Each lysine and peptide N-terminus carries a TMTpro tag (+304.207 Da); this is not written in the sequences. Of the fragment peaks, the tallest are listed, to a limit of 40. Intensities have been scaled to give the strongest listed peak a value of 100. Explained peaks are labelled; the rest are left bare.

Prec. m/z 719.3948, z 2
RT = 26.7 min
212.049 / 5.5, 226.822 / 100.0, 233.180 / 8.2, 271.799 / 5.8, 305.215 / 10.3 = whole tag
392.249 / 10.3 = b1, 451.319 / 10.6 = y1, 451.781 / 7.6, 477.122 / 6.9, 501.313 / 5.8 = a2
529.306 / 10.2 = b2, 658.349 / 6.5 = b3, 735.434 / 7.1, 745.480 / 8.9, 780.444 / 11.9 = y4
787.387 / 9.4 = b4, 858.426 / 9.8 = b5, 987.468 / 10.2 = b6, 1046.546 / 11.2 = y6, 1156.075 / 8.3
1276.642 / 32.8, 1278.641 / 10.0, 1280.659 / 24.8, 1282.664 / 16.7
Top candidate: SHEEAEK [confident, 99%]
Modified residues: only the fixed ones
Molecular formula: C49[13C]14H102N12[15N]4O21
Calculated mass: 1436.7757 Da
Backbone bonds with an ion: 6 of 6
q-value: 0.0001
Protein match: RNA polymerase sigma factor (rp32, Q6MI57)
Observed mass: 1436.775 Da
Stretches of unproven order: none

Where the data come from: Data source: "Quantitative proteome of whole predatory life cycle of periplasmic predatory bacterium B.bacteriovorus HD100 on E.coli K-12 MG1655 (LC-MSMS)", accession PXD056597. The sample was sourced from Bdellovibrio bacteriovorus HD100. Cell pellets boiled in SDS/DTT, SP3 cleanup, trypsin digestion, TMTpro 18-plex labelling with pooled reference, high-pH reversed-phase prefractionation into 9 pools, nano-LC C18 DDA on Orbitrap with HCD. Proteolysis was carried out with trypsin. Note that the instrument was Orbitrap Fusion Lumos.